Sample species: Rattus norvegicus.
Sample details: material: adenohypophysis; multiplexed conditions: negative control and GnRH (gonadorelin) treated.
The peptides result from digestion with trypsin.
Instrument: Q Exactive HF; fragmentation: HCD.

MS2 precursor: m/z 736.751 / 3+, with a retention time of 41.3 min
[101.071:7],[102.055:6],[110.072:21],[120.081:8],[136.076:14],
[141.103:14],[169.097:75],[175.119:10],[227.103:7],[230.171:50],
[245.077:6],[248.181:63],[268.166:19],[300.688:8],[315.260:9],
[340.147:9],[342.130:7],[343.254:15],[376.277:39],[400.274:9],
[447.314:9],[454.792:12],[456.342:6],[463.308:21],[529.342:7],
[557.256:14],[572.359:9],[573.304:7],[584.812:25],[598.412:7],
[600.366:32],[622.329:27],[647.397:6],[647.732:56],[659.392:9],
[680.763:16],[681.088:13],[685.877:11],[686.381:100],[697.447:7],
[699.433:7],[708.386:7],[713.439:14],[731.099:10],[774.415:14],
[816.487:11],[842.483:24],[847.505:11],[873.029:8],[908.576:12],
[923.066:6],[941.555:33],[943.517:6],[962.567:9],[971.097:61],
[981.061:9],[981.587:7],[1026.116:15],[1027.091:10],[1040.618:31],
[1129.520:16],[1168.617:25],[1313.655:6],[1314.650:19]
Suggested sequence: (tmt)-VGLVDEVVPEDQVHSK(tmt), 99%
Modifications: a TMT 6/10/11-plex tag on the N-terminus and a TMT 6/10/11-plex tag on K16
Calculated mass: 2207.2203 Da
Explained intensity: 31%
Cleavages seen: 9 of 15
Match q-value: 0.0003
Protein match: Enoyl-CoA delta isomerase 1, mitochondrial (Eci1, P23965)
Protein positions: 207-222
Organism: Rattus norvegicus
Residues the ladder does not order: V1-V4, P9-Q12
Peak assignments: {"101.071": "Imm-Q", "102.055": "Imm-E", "110.072": "Imm-H", "230.171": "tag ion", "300.688": "y3(2+)", "342.130": "int(PED)", "376.277": "y1", "463.308": "y2", "584.812": "y8(2+)", "598.412": "b4", "600.366": "y3", "699.433": "y4", "713.439": "b5", "842.483": "b6", "941.555": "b7", "1040.618": "b8", "1168.617": "y8"}